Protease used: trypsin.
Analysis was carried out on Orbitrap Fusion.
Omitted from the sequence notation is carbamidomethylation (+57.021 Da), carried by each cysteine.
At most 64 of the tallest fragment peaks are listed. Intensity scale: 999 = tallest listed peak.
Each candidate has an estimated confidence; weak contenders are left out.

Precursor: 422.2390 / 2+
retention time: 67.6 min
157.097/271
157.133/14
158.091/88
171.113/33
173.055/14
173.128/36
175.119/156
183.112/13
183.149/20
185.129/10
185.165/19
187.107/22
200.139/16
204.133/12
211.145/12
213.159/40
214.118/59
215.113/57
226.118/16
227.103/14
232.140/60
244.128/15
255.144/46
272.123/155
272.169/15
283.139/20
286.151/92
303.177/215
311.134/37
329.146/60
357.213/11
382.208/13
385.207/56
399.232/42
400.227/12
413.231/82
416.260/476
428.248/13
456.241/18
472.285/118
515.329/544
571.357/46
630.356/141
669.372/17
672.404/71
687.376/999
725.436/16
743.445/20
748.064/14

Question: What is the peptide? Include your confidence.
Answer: GVGDVLAGR
Conf.: very high

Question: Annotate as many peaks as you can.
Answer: b2 = 157.097 | int(LA-28) = 157.133 | y1-17 = 158.091 | int(GD) = 173.055 | y1 = 175.119 | int(LA) = 185.129 | int(VL-28) = 185.165 | int(VL) = 213.159 | b3 = 214.118 | y2-17 = 215.113 | y2 = 232.140 | int(VGD) = 272.123 | y3-17 = 286.151 | y3 = 303.177 | b4-18 = 311.134 | b4 = 329.146 | int(GDVL) = 385.207 | y4-17 = 399.232 | parent-18^2 = 413.231 | y4 = 416.260 | y5 = 515.329 | y6 = 630.356 | y7-18 = 669.372 | y7 = 687.376

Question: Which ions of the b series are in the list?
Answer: b2, b3 and b4.

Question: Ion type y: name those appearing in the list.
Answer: y1, y2, y3, y4, y5, y6 and y7.

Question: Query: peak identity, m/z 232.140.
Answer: The signal at m/z 232.140 is annotated y2: the last 2 residues (GR), charge 1+.

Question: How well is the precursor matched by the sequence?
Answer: That is an error of +2.9 ppm, since the calculated m/z is 422.2378.